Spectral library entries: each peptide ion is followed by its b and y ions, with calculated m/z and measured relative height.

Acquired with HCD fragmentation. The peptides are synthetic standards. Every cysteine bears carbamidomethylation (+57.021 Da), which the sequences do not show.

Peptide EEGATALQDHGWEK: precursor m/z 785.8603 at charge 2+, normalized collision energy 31
147.113	43	y1
259.092	22	b2
276.155	19	y2
316.114	32	b3
387.151	12	b4
462.235	20	y3
506.746	10	y8 2+
519.256	56	y4
542.265	14	y9 2+
559.236	12	b6
592.788	23	y10 2+
628.307	6	y11 2+
656.315	100	y5
656.818	42	y12 2+
721.339	14	y13 2+
771.342	53	y6
899.401	60	y7
1012.485	97	y8
1052.464	5	b10
1083.522	93	y9
1109.486	7	b11
1184.569	83	y10
1255.607	13	y11
1295.565	11	b12
1312.628	40	y12
1424.608	7	b13

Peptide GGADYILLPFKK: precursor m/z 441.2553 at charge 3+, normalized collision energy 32
115.050	12	b2
147.113	6	y1
186.087	6	b3
260.168	13	y4 2+
275.208	22	y2
301.114	10	b4
316.710	2	y5 2+
422.276	11	y3
429.794	3	y7 2+
464.178	11	b5
511.326	4	y8 2+
519.329	100	y4
568.839	5	y9 2+
577.262	12	b6
604.358	1	y10 2+
632.413	28	y5
690.346	4	b7
745.497	37	y6
858.581	12	y7
1021.644	2	y8

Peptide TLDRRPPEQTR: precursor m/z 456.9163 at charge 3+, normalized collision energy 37
175.119	43	y1
215.139	15	b2
276.167	12	y2
315.664	12	y5 2+
321.688	20	b5 2+
330.166	2	b3
364.190	28	y6 2+
404.225	42	y3
418.741	2	b7 2+
442.241	100	y7 2+
483.262	27	b8 2+
486.267	5	b4
520.291	3	y8 2+
533.268	27	y4
547.291	22	b9 2+
577.805	2	y9 2+
597.815	10	b10 2+
630.321	57	y5
642.368	5	b5
727.373	75	y6

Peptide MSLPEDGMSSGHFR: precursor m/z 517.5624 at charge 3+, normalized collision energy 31
175.119	4	y1
219.080	14	b2
302.154	1	y5 2+
322.187	4	y2
332.164	2	b3
345.670	3	y6 2+
439.701	3	y8 2+
459.246	2	y3
497.214	6	y9 2+
516.268	6	y4
561.735	7	y10 2+
603.300	8	y5
610.262	100	y11 2+
666.804	8	y12 2+
690.332	22	y6
710.320	2	y13 2+
821.372	5	y7
878.394	12	y8
993.421	21	y9
1122.463	11	y10
1219.516	4	y11